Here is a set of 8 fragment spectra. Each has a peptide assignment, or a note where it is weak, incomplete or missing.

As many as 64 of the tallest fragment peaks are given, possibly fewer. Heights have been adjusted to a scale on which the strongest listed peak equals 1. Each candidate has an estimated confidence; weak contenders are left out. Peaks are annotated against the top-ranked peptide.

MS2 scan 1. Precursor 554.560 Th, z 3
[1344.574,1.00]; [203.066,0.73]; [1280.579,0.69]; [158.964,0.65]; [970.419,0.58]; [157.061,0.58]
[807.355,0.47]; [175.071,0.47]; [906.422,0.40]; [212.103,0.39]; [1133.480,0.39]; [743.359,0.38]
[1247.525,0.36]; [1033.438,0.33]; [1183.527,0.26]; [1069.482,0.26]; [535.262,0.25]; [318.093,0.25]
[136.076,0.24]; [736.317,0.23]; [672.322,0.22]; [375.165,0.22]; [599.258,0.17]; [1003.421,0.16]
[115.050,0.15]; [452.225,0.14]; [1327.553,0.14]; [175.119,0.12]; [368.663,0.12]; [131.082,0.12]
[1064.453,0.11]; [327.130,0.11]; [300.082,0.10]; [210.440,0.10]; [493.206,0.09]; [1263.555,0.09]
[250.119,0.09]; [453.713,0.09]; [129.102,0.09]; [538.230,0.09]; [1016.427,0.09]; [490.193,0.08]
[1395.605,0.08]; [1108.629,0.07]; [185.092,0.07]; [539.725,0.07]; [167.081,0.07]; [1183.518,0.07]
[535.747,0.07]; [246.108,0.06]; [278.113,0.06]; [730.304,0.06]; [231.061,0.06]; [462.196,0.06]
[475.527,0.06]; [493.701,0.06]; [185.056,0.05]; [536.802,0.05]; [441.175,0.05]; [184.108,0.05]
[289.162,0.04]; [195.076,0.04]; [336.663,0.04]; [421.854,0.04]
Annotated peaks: 175.119 is y1 +R; 289.162 is y2 +N; 452.225 is y3 +Y; 599.258 is y4 +M[+15.9949]; 736.317 is y5 +H; 368.663 is y5++; 807.355 is y6 +A; 970.419 is y7 +Y; 1133.480 is y8 +Y; 1247.525 is y9 +N; 1344.574 is y10 +P; 730.304 is y11++ +D; 203.066 is b2 +SD; 318.093 is b3 +D; 535.262 is y4-CH4SO; 672.322 is y5-CH4SO; 336.663 is y5-CH4SO++; 743.359 is y6-CH4SO; 906.422 is y7-CH4SO; 1069.482 is y8-CH4SO; 1183.527 is y9-CH4SO; 1280.579 is y10-CH4SO; 1327.553 is y10-NH3; 1395.605 is y11-CH4SO; 185.056 is b2-H2O; 300.082 is b3-H2O; 175.071 is a2; 184.108 is int. PN-CO; 212.103 is int. PN; 231.061 is int. DD; 250.119 is int. NY-CO; 278.113 is int. NY; 327.130 is int. DPN; 375.165 is int. PNY; 441.175 is int. NYY; 490.193 is int. DPNY; 538.230 is int. PNYY; 136.076 is Imm-Y
Possible sequences: {"SDDPNYYAHM[+15.9949]YNR": "almost certain, 99%"}
Bond coverage: 11 of 12 | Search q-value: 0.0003 | Precursor neutral mass: 1660.658 Da | Order not shown by the fragments: S1-D2

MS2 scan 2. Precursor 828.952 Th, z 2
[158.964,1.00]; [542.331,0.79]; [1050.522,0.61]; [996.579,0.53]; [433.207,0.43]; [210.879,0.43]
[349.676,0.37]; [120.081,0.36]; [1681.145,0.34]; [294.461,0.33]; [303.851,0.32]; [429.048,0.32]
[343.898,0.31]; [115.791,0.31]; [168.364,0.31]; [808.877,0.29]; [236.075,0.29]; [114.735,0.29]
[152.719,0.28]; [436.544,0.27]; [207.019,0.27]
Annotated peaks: 542.331 is y5; 996.579 is y10; 433.207 is b4; 120.081 is Imm-F
Possible sequences: {"LDFGVEGIAVNPLANK": "about even, 60%"}
Precursor neutral mass: 1655.889 Da

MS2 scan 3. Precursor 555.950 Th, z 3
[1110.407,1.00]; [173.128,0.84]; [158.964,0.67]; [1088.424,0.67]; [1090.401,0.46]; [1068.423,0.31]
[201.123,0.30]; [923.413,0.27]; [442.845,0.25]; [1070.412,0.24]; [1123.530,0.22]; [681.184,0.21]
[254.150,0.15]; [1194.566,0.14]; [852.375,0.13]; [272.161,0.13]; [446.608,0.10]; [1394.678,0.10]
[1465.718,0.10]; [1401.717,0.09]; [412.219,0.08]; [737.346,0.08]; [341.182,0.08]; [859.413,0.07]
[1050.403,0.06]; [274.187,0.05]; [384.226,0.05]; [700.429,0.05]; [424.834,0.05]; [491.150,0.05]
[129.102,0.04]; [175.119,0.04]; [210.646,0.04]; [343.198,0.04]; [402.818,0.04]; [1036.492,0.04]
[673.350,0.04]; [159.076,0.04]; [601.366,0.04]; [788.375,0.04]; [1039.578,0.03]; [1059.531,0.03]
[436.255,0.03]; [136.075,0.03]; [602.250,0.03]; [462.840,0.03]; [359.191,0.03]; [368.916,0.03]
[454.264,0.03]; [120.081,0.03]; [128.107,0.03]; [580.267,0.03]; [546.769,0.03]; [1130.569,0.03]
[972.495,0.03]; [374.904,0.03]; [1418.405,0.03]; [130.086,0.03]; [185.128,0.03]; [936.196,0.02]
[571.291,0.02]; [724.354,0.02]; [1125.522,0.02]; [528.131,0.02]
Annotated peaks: 737.346 is y6; 852.375 is y7 +D; 923.413 is y8 +A; 1036.492 is y9 +I; 1123.530 is y10 +S; 1194.566 is y11 +A; 1394.678 is y13 +SL; 1465.718 is y14 +A; 201.123 is b2 +SL; 272.161 is b3 +A; 359.191 is b4 +S; 129.102 is y1-H2O; 130.086 is y1-NH3; 673.350 is y6-CH4SO; 788.375 is y7-CH4SO; 859.413 is y8-CH4SO; 972.495 is y9-CH4SO; 1059.531 is y10-CH4SO; 1130.569 is y11-CH4SO; 1401.717 is y14-CH4SO; 724.354 is y14-H2O++; 254.150 is b3-H2O; 341.182 is b4-H2O; 454.264 is b5-H2O; 173.128 is a2; 343.198 is int. ASLA
Possible sequences: {"SLASLASIADGM[+15.9949]EKEK": "almost certain, 99%"}
Bond coverage: 9 of 15 | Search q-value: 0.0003 | Precursor neutral mass: 1664.828 Da | Order not shown by the fragments: S1-L2, G11-K16

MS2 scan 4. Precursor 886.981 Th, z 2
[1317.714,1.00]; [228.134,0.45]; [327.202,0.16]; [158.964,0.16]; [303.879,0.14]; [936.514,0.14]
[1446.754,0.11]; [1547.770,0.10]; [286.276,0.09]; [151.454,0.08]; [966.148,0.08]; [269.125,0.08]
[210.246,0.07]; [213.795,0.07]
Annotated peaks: 1317.714 is y12; 1446.754 is y13 +E; 228.134 is b2 +VQ; 327.202 is b3 +V; 936.514 is b9; 269.125 is int. PGN
Possible sequences: {"VQVEPGNIVEVASYIR": "highly likely, 90%"}
Bond coverage: 4 of 15 | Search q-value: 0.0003 | Precursor neutral mass: 1771.947 Da | Order not shown by the fragments: V1-Q2, P5-V9, E10-R16

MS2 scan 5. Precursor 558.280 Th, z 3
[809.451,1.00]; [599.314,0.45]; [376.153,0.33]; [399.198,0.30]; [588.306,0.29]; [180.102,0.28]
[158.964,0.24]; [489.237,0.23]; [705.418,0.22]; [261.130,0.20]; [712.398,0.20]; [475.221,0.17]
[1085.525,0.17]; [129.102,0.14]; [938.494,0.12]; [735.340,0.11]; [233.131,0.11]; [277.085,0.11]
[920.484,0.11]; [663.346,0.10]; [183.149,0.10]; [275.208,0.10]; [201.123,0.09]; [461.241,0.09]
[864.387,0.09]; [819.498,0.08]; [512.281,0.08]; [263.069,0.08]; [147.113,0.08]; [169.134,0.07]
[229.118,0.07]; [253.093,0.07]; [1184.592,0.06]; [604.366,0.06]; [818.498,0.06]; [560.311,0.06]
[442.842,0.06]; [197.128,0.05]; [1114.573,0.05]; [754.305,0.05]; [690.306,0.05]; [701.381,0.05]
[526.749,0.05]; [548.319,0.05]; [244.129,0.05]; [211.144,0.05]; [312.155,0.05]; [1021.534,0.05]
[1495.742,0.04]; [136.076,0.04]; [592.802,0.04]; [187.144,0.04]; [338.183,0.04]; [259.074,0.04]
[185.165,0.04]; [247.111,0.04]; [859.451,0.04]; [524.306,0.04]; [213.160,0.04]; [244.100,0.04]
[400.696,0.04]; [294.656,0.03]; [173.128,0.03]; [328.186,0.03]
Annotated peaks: 147.113 is y1 +K; 399.198 is y3 +HD; 512.281 is y4 +I; 599.314 is y5 +S; 712.398 is y6 +L; 809.451 is y7 +P; 938.494 is y8 +E; 1085.525 is y9 +M[+15.9949]; 1184.592 is y10 +V; 592.802 is y10++; 376.153 is b3 +IM[+15.9949]D; 489.237 is b4 +I; 588.306 is b5 +V; 735.340 is b6 +M[+15.9949]; 864.387 is b7 +E; 129.102 is y1-H2O; 244.129 is y2-H2O; 920.484 is y8-H2O; 461.241 is y8-NH3++; 1021.534 is y9-CH4SO; 1495.742 is y13-CH4SO; 197.128 is b2-CH4SO; 312.155 is b3-CH4SO; 524.306 is b5-CH4SO; 233.131 is a2; 560.311 is a5; 173.128 is int. LS-CO; 183.149 is int. PL-CO; 185.165 is int. IV-CO; 201.123 is int. LS; 211.144 is int. PL; 213.160 is int. IV; 229.118 is int. DI; 247.111 is int. VM[+15.9949]; 253.093 is int. HD; 259.074 is int. M[+15.9949]E-H2O; 263.069 is int. M[+15.9949]D; 277.085 is int. M[+15.9949]E; 328.186 is int. DIV; 338.183 is int. SIH; 475.221 is int. M[+15.9949]DIV; 548.319 is int. PLSIH; 663.346 is int. PLSIHD
Possible sequences: {"IM[+15.9949]DIVM[+15.9949]EPLSIHDK": "almost certain, 99%"}
Bond coverage: 10 of 13 | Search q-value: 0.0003 | Precursor neutral mass: 1671.818 Da | Order not shown by the fragments: I1-D3, H12-D13

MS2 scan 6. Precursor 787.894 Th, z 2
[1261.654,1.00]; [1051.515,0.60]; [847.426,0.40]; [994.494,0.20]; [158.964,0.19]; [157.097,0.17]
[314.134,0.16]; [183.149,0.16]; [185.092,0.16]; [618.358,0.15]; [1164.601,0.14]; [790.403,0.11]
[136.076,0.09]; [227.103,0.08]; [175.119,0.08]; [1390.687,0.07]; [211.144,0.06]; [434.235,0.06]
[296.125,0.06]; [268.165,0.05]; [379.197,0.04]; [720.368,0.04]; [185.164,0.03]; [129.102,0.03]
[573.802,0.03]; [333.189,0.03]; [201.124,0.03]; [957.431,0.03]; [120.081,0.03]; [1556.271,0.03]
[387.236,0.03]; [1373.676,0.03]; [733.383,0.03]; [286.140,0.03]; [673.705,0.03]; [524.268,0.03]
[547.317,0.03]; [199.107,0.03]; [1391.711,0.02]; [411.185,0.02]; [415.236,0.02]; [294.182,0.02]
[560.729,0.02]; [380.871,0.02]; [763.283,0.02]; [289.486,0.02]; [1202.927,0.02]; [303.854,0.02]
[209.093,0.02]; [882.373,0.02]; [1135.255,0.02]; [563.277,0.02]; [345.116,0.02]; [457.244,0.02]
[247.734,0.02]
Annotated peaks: 175.119 is y1 +R; 333.189 is y3 +SA; 434.235 is y4 +T; 547.317 is y5 +I; 618.358 is y6 +A; 733.383 is y7 +D; 790.403 is y8 +G; 847.426 is y9 +G; 994.494 is y10 +F; 1051.515 is y11 +G; 1164.601 is y12 +L; 1261.654 is y13 +P; 1390.687 is y14 +E; 185.092 is b2 +SP; 314.134 is b3 +E; 411.185 is b4 +P; 524.268 is b5 +L; 957.431 is b10; 573.802 is y12-H2O++; 1373.676 is y14-NH3; 296.125 is b3-H2O; 563.277 is b6-H2O; 157.097 is a2; 286.140 is a3; 183.149 is int. PL-CO; 199.107 is int. PE-CO; 209.093 is int. PE-H2O; 211.144 is int. PL; 227.103 is int. PE; 268.165 is int. PLG; 415.236 is int. PLGF; 120.081 is Imm-F
Possible sequences: {"SPEPLGFGGDAITSAR": "almost certain, 99%"}
Bond coverage: 13 of 15 | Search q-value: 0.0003 | Precursor neutral mass: 1573.773 Da | Order not shown by the fragments: S1-P2, S14-A15

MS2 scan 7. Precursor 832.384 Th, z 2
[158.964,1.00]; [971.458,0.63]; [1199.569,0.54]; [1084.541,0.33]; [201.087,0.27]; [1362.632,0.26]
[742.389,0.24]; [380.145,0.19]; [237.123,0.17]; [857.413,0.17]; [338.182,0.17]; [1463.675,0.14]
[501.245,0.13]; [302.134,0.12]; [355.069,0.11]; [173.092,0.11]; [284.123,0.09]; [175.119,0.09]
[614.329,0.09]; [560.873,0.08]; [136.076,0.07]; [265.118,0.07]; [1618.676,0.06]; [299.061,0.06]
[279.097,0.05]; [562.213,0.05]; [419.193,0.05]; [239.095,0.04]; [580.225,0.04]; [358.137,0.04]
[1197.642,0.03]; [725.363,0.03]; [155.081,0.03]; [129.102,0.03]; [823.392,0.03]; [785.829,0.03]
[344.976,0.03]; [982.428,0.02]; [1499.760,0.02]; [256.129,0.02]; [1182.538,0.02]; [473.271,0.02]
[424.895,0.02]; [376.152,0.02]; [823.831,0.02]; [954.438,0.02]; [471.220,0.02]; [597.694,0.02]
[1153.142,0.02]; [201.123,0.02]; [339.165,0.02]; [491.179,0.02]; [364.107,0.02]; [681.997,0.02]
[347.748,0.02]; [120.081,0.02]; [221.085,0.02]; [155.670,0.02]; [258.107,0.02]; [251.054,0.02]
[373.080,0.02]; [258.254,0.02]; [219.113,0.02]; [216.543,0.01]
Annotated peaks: 175.119 is y1 +R; 338.182 is y2 +Y; 501.245 is y3 +Y; 614.329 is y4 +L; 742.389 is y5 +Q; 857.413 is y6 +D; 971.458 is y7 +N; 1084.541 is y8 +I; 1199.569 is y9 +D; 1362.632 is y10 +Y; 1463.675 is y11 +T; 201.087 is b2 +AE; 302.134 is b3 +T; 580.225 is b5 +YD; 725.363 is y5-NH3; 954.438 is y7-NH3; 1182.538 is y9-NH3; 284.123 is b3-H2O; 562.213 is b5-H2O; 173.092 is a2; 237.123 is int. TY-CO; 265.118 is int. TY; 279.097 is int. YD; 358.137 is int. NDQ; 380.145 is int. TYD; 471.220 is int. INDQ; 136.076 is Imm-Y
Possible sequences: {"AETYDINDQLYYR": "almost certain, 99%"}
Bond coverage: 11 of 12 | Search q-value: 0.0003 | Precursor neutral mass: 1662.753 Da | Order not shown by the fragments: A1-E2

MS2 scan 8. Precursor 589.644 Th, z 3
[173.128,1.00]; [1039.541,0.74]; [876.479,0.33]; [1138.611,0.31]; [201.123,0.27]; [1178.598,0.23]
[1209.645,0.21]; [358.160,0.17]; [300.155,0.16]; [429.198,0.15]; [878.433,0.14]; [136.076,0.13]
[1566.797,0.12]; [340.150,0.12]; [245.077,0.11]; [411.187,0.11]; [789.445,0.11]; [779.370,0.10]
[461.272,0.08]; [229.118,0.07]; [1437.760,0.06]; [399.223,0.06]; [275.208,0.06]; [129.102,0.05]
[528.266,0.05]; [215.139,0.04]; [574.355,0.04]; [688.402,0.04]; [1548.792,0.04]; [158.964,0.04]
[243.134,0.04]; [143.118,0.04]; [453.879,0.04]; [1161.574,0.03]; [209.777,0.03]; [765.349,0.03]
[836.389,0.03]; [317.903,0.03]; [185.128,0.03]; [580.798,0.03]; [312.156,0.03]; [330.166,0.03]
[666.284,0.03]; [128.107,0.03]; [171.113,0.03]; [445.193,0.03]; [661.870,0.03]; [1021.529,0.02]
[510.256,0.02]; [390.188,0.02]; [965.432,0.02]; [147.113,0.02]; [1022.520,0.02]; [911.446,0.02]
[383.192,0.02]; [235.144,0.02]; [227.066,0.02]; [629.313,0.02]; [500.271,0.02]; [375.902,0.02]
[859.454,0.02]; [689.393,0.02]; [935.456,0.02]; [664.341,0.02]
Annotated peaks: 147.113 is y1 +K; 275.208 is y2 +K; 461.272 is y4 +GE; 574.355 is y5 +L; 688.402 is y6 +N; 789.445 is y7 +T; 876.479 is y8 +S; 1039.541 is y9 +Y; 1138.611 is y10 +V; 1209.645 is y11 +A; 661.870 is y12++ +L; 1437.760 is y13 +D; 1566.797 is y14 +E; 201.123 is b2 +SL; 330.166 is b3 +E; 445.193 is b4 +D; 629.313 is b6 +LA; 129.102 is y1-H2O; 859.454 is y8-NH3; 1021.529 is y9-H2O; 1022.520 is y9-NH3; 1548.792 is y14-H2O; 312.156 is b3-H2O; 173.128 is a2; 143.118 is int. AV-CO; 171.113 is int. AV; 185.128 is int. LA; 215.139 is int. LE-CO; 227.066 is int. ED-H2O; 229.118 is int. DL; 243.134 is int. LE; 245.077 is int. ED; 300.155 is int. DLA; 340.150 is int. LED-H2O; 358.160 is int. LED; 399.223 is int. DLAV; 429.198 is int. EDLA; 136.076 is Imm-Y
Possible sequences: {"SLEDLAVYSTNLGEKK": "almost certain, 99%"}
Bond coverage: 13 of 15 | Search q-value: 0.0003 | Precursor neutral mass: 1765.910 Da | Order not shown by the fragments: S1-L2, G13-E14

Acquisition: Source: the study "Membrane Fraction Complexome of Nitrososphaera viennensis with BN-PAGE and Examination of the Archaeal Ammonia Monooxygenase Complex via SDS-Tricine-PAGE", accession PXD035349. This sample is of Nitrososphaera viennensis EN76 origin. The study characterises the membrane protein complexes of the ammonia-oxidizing archaeon Nitrososphaera viennensis to determine the subunit composition of the ammonia monooxygenase (AMO) complex. Membrane proteins from bioreactor-grown cells were separated by blue native PAGE, and gel bands were analysed by proteomics. The main AMO band was further resolved by SDS-Tricine-PAGE, and an AmoC band was digested with trypsin, chymotrypsin or GluC to distinguish AmoC homologs. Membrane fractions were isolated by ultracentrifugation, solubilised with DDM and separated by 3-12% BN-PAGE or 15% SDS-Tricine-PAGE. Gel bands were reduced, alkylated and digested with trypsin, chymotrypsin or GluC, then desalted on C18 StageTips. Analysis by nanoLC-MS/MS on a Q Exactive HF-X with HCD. For digestion, trypsin was used. Peaks come from MaxQuant's processed lists, in which most multiply charged fragments are given as 1+.